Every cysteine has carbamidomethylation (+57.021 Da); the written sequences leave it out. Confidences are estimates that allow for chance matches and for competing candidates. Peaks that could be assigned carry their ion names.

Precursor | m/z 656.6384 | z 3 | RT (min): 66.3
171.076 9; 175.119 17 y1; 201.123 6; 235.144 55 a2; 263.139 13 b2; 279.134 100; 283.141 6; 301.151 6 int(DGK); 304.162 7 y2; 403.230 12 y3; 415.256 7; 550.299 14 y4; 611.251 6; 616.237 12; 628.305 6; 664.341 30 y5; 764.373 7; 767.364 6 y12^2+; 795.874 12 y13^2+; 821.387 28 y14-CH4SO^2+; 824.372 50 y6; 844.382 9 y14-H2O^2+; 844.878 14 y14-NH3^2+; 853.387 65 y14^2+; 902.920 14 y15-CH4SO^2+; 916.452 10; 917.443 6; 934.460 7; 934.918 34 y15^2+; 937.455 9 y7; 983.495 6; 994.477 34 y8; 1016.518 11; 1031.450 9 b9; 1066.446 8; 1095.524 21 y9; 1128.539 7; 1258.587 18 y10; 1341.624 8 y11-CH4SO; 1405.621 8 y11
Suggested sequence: VYDGKM(+15.99)YTGLCNFVER
How sure: very strong, 99%
Mods: oxidation on M6
Formula: C86H130N22O27S2
Error: +0.8 ppm
Cleavages seen: 15 of 15
Neutral mass: 1966.893 Da
Order not fixed by the main ion series: none

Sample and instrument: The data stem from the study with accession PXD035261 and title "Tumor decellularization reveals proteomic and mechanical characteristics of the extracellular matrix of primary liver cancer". Origin (species): Homo sapiens. Digestion of the proteins employed trypsin. Measured on Orbitrap Fusion Lumos (HCD).